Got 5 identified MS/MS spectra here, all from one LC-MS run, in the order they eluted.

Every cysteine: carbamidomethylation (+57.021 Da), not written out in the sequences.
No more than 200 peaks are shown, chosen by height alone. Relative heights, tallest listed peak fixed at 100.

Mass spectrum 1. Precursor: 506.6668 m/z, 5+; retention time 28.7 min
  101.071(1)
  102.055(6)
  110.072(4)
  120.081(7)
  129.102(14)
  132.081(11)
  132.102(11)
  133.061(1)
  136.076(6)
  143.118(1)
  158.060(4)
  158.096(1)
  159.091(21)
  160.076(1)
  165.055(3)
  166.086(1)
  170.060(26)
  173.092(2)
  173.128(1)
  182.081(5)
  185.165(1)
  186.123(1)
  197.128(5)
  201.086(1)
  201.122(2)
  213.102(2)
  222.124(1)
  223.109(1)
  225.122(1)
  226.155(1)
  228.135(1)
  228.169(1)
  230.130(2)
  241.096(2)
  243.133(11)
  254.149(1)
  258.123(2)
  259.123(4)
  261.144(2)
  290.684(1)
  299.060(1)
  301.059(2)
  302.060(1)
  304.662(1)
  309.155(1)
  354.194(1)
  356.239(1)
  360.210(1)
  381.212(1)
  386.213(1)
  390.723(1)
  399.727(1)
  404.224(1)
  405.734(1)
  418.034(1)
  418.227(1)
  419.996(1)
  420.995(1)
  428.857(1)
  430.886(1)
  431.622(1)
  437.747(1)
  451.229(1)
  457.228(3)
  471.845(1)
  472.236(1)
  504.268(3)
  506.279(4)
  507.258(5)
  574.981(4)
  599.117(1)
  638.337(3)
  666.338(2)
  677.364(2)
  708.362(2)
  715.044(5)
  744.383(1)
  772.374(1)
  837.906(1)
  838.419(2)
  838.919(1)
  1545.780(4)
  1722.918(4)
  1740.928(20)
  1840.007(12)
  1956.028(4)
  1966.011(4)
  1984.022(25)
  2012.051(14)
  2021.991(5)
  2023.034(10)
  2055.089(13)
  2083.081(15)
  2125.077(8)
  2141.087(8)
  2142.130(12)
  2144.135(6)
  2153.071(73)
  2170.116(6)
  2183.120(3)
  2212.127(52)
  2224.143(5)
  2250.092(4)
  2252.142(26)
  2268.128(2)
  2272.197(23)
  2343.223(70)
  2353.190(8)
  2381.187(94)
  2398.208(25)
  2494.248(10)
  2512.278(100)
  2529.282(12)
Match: WAELRAKESAQRPSHREHVEL
Certainty: fairly high, 90%
Alternatives: -
Elemental formula: C109H173N37O33
Mass error: -0.8 ppm
From protein: Carboxylesterase 1D (Ces1d, Q8VCT4)
Residues: 545-565
Peaks accounted for: 101.07 (Q immonium) | 102.06 (E immonium) | 110.07 (H immonium) | 132.10 (y1) | 159.09 (W immonium) | 173.09 (int AE-CO) | 201.09 (int AE) | 230.13 (a2) | 243.13 (y2-H2O) | 258.12 (b2) | 261.14 (y2) | 356.24 (int RAK) | 360.21 (y3) | 451.23 (y7-H2O^2) | 638.34 (b5-H2O) | 677.36 (y17^3) | 715.04 (y18^3) | 837.91 (y14^2) | 1545.78 (y13) | 2012.05 (y17-H2O) | 2153.07 (b18-NH3) | 2170.12 (b18) | 2252.14 (b19-NH3) | 2272.20 (y19) | 2343.22 (y20) | 2381.19 (b20-NH3) | 2398.21 (b20)

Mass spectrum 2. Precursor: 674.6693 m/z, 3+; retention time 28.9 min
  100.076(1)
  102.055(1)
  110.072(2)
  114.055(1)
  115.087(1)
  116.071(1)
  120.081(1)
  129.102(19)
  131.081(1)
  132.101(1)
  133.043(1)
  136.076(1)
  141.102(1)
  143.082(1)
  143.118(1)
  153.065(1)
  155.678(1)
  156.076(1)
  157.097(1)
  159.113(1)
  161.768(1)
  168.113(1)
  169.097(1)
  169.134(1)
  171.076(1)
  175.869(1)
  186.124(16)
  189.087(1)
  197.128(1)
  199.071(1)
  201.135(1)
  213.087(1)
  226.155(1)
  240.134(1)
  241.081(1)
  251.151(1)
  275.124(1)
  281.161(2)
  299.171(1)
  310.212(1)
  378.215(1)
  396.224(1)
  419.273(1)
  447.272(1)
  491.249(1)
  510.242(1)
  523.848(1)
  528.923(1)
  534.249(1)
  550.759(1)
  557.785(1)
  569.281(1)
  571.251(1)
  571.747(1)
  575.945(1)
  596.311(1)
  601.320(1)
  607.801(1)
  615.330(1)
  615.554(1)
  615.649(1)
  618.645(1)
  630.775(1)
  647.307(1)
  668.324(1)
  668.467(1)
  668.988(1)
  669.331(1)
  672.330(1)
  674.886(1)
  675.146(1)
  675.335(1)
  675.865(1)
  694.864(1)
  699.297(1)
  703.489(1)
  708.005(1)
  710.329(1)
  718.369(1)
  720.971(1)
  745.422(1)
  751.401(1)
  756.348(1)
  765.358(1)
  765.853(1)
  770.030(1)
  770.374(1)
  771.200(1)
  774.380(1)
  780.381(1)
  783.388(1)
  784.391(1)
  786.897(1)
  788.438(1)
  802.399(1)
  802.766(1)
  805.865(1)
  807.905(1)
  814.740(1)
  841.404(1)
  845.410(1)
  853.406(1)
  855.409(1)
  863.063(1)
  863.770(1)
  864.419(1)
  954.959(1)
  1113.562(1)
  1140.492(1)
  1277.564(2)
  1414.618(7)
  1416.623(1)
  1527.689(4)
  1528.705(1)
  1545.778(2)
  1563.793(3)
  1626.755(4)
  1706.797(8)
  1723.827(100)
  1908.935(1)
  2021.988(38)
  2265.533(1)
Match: [+42.0106]-AGKPVLHHFNARGRMEC
Certainty: fairly high, 90%
Alternatives: -
Elemental formula: C86H136N30O23S2
Mass error: +1.2 ppm
Peaks accounted for: 102.06 (E immonium) | 110.07 (H immonium) | 114.06 (b1) | 120.08 (F immonium) | 133.04 (C(cam) immonium) | 143.08 (a2) | 153.07 (b2-H2O) | 169.13 (int PV-CO) | 171.08 (b2) | 186.12 (int GK) | 197.13 (int PV) | 226.16 (int KP) | 251.15 (int LH) | 275.12 (int HH) | 281.16 (b3-H2O) | 299.17 (b3) | 310.21 (int PVL) | 378.22 (b4-H2O) | 396.22 (b4) | 447.27 (int PVLH) | 630.78 (y10-NH3^2) | 668.99 (parent-NH3^3) | 699.30 (y11-NH3^2) | 745.42 (b7) | 853.41 (y14-H2O^2) | 954.96 (y16^2) | 1140.49 (y9) | 1277.56 (y10) | 1414.62 (y11) | 1527.69 (y12) | 1528.71 (y12 13C) | 1626.76 (y13) | 1706.80 (y14-NH3) | 1723.83 (y14) | 1908.94 (y16) | 2021.99 (parent)

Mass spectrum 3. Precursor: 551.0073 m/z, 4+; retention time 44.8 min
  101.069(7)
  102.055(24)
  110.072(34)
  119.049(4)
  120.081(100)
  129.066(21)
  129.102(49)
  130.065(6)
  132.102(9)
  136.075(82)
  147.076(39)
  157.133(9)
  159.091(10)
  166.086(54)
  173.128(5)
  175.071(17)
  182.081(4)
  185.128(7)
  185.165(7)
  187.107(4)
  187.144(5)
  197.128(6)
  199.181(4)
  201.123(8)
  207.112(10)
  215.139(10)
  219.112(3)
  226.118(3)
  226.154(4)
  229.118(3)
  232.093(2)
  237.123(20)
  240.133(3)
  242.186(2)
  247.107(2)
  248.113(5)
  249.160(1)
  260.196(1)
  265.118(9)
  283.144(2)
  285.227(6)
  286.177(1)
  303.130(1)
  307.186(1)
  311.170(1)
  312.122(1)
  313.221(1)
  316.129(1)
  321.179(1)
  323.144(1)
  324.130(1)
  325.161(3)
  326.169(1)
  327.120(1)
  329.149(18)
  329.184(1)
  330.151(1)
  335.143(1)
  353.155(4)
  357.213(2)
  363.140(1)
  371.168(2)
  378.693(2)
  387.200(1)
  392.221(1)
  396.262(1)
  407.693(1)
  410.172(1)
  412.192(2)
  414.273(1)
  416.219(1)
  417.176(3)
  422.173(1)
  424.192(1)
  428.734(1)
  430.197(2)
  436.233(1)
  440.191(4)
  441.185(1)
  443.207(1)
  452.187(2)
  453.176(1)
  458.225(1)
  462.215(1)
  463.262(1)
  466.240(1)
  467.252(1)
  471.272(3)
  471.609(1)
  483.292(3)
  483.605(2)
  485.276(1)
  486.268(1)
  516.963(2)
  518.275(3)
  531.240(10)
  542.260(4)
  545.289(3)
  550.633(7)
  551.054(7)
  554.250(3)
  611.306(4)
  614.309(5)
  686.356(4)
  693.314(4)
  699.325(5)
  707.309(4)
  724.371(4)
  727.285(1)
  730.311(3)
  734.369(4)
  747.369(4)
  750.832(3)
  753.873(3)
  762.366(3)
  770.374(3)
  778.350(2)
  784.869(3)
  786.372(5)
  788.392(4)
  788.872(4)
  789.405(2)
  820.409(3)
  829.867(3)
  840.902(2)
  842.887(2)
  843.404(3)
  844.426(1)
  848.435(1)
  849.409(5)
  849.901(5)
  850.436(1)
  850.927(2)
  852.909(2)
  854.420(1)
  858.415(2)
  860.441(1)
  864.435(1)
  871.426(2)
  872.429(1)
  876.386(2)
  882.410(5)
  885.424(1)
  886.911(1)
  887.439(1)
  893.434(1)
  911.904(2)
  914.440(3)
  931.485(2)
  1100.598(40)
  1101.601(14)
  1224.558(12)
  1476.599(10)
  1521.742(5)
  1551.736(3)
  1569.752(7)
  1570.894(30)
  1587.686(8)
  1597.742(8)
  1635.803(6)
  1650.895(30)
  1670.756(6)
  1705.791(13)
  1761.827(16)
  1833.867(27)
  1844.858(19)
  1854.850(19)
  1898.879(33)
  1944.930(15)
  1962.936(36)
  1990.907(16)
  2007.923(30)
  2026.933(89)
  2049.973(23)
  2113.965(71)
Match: SSGAHGEEGSARM[+15.9949]WKALTYF
Certainty: high, 98%
Alternatives: -
Elemental formula: C96H141N27O31S
Mass error: -0.3 ppm
From protein: Cytochrome c oxidase subunit 6A1, mitochondrial (Cox6a1, P43024)
Residues: 27-46
Peaks accounted for: 102.06 (E immonium) | 110.07 (H immonium) | 120.08 (F immonium) | 129.07 (int GA) | 136.08 (Y immonium) | 147.08 (a2) | 157.13 (int AL-CO) | 159.09 (W immonium) | 166.09 (y1) | 175.07 (b2) | 185.13 (int AL) | 187.14 (int LT-CO) | 197.13 (int LT-H2O) | 215.14 (int LT) | 232.09 (b3) | 237.12 (int TY-CO) | 247.11 (int TY-H2O) | 265.12 (int TY) | 286.18 (int ALT) | 303.13 (b4) | 313.22 (int KAL) | 323.14 (int GAHG) | 324.13 (int HGE) | 329.15 (y2) | 330.15 (y2 13C) | 353.16 (int SGAH) | 412.19 (y3-H2O) | 414.27 (int KALT) | 422.17 (b5-H2O) | 430.20 (y3) | 440.19 (b5) | 462.22 (int M[+15.9949]WK) | 614.31 (y5) | 686.36 (y11-H2O^2) | 730.31 (b14^2) | 788.39 (y13^2) | 829.87 (b16^2) | 852.91 (y14^2) | 1587.69 (b15) | 1761.83 (y15) | 1854.85 (b18-H2O) | 1898.88 (y16) | 1962.94 (y18-CH4SO) | 2026.93 (y18) | 2049.97 (y19-CH4SO) | 2113.97 (y19)

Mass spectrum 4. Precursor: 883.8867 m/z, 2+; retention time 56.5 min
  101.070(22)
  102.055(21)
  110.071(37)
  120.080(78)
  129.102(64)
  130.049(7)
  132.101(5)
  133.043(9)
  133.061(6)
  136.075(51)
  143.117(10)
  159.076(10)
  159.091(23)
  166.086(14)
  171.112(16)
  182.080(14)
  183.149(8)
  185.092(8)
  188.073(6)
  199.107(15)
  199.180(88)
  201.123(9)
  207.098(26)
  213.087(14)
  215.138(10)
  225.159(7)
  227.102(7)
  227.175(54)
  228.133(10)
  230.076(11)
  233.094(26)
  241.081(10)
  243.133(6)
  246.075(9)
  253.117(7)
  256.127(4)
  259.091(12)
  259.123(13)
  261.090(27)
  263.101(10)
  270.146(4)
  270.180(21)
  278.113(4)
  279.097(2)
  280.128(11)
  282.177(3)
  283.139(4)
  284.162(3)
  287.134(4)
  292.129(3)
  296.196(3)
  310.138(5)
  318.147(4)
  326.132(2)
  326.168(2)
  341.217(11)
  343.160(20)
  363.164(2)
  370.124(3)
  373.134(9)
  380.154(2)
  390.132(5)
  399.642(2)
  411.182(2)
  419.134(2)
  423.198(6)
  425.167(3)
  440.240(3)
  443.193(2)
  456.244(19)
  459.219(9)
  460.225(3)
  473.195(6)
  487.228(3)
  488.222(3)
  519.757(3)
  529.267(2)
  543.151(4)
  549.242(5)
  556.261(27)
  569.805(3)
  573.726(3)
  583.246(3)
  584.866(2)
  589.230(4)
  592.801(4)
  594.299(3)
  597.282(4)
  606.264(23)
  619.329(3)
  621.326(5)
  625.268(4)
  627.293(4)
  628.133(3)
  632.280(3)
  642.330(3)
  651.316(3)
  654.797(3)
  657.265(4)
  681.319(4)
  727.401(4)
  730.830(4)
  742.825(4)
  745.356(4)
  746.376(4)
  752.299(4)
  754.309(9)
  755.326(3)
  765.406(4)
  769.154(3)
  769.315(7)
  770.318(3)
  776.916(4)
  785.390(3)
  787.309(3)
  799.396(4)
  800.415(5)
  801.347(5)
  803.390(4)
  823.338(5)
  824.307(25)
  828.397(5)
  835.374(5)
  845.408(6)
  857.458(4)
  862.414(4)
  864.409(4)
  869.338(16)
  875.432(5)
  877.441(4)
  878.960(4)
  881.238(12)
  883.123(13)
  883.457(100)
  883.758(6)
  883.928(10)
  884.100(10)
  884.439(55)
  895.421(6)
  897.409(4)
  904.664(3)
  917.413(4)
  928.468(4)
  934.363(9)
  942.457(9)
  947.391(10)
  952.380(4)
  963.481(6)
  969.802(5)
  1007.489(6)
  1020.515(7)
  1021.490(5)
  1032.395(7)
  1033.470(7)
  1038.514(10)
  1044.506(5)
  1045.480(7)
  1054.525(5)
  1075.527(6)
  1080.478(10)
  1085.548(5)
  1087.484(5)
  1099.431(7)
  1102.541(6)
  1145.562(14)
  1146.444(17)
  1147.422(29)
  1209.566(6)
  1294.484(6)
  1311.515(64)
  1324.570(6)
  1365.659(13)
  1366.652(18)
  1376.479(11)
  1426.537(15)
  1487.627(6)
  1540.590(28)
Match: ILNDPDFQHEDYNF
Certainty: high, 99%
Alternatives: -
Elemental formula: C80H107N19O27
Mass error: +0.3 ppm
Peaks accounted for: 101.07 (Q immonium) | 102.06 (E immonium) | 110.07 (H immonium) | 120.08 (F immonium) | 136.08 (Y immonium) | 166.09 (y1) | 199.18 (a2) | 227.18 (b2) | 263.10 (y2-NH3) | 280.13 (y2) | 341.22 (b3) | 343.16 (int LND) | 443.19 (y3) | 456.24 (b4) | 625.27 (int PDFQH) | 754.31 (int PDFQHE) | 801.35 (b13^2) | 824.31 (y6) | 934.36 (y7-H2O) | 952.38 (y7) | 1099.43 (y8) | 1209.57 (b10) | 1294.48 (y10-NH3) | 1311.52 (y10) | 1324.57 (b11) | 1426.54 (y11) | 1487.63 (b12) | 1540.59 (y12)

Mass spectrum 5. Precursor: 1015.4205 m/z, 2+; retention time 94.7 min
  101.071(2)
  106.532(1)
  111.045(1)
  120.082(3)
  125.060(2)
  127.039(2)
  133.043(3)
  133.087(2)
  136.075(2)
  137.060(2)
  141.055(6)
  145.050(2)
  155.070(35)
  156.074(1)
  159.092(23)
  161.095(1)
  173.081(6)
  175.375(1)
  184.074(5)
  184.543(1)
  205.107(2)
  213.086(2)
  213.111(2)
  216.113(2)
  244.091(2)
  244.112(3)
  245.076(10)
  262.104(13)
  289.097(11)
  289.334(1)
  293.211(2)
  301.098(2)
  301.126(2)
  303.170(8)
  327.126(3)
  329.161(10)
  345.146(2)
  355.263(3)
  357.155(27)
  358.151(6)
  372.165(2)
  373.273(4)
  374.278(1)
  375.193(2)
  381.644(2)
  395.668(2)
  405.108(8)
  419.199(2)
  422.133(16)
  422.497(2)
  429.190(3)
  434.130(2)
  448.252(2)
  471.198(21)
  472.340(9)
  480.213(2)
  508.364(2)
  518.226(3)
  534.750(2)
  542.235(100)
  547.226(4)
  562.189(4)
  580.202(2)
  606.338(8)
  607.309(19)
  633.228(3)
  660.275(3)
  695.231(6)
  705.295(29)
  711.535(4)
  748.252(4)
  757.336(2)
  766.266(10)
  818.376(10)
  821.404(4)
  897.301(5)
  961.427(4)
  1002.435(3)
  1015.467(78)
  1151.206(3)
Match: [+42.0106]-AGWNAYIDSLMADGTCQD
Certainty: high, 99%
Alternatives: -
Elemental formula: C85H124N22O32S2
Mass error: +3.5 ppm
From protein: Profilin-1 (Pfn1, P62962)
Residues: 2-19
Peaks accounted for: 101.07 (Q immonium) | 133.04 (C(cam) immonium) | 136.08 (Y immonium) | 159.09 (W immonium) | 244.09 (y2-H2O) | 245.08 (y2-NH3) | 262.10 (y2) | 289.10 (int CQ) | 301.13 (int WN) | 329.16 (a3) | 357.16 (b3) | 358.15 (int GWN) | 372.17 (int WNA) | 405.11 (y3-NH3) | 422.13 (y3) | 429.19 (int GWNA) | 434.13 (int DGTC) | 471.20 (b4) | 542.24 (b5) | 562.19 (y5-H2O) | 580.20 (y5) | 695.23 (y6) | 705.30 (b6) | 748.25 (y7-H2O) | 766.27 (y7) | 818.38 (b7) | 897.30 (y8) | 1002.44 (b9-H2O)

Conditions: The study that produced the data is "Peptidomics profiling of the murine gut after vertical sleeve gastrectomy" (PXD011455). organism=Mus musculus. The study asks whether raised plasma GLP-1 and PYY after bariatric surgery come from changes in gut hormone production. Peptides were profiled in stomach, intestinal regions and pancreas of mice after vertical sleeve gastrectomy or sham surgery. The spectra come from peptides that were not subjected to protease digestion. What were the spectra measured on? Q Exactive.